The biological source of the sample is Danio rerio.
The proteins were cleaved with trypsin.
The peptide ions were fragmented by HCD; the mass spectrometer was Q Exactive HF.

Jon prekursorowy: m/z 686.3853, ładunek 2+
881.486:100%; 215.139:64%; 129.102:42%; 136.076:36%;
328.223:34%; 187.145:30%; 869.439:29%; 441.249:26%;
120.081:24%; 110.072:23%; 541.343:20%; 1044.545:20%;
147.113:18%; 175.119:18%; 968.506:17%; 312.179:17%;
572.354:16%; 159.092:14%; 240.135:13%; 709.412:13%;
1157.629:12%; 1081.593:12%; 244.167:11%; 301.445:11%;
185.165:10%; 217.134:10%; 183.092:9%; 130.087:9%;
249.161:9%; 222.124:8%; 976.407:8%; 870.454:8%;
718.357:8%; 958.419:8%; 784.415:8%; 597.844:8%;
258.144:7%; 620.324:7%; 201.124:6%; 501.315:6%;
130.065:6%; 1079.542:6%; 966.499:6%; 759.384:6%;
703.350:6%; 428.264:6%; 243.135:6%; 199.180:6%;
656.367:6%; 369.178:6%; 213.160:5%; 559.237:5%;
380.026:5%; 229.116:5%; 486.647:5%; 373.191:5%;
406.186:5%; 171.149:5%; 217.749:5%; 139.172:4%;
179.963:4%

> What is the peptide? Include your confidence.
TLLYPQDLPVGR - 0.99

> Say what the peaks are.
175.12 y1 | 428.26 y4 | 541.34 y5 | 656.37 y6 | 881.49 y8 | 441.25 y8²⁺ | 1044.55 y9 | 1157.63 y10 | 215.14 b2 | 328.22 b3 | 187.15 a2 | 201.12 internal DL-CO | 229.12 internal DL | 136.08 imm Y

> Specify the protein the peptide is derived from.
Periostin (postna, A0AC58GMC3), residues 626 to 637.

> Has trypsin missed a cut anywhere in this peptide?
None present.

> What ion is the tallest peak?
The signal at m/z 881.486 is annotated y8: the last 8 residues (PQDLPVGR), charge 1+.

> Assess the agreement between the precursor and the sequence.
m/z calculated: 686.3852. Resulting error: +0.2 ppm.